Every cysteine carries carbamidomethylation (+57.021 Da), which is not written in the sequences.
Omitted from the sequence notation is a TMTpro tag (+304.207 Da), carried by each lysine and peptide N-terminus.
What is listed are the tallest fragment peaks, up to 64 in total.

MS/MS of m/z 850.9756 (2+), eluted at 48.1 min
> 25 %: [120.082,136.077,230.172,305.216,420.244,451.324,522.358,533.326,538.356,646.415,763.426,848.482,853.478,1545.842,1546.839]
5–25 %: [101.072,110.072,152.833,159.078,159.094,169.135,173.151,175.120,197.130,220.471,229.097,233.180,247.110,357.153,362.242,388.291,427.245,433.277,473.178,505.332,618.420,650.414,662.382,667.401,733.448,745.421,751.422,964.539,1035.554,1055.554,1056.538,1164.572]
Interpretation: DLISDWESK
Assignment confidence: near certain
Modifications: only the fixed ones
Monoisotopic mass: 1699.9278 Da
Explained intensity: 44%
Protein: Microtubule-actin cross-linking factor 1, isoforms 1/2/3/4 (Macf1, Q9QXZ0)
Protein's organism: Mus musculus
Order not fixed by the main ion series: none
Fragment assignments: b1 (420.244), y1 (451.324), b2 (533.326), b5 (848.482), y2 (538.356), b3 (646.415), whole tag (305.216), y4 (853.478), y3 (667.401), a2 (505.332), a3 (618.420), imm. W (159.094), b4 (733.448), y4++ (427.245)

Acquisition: The sample under study is from Mus musculus. Protease used: trypsin. Instrument used: Orbitrap Fusion Lumos.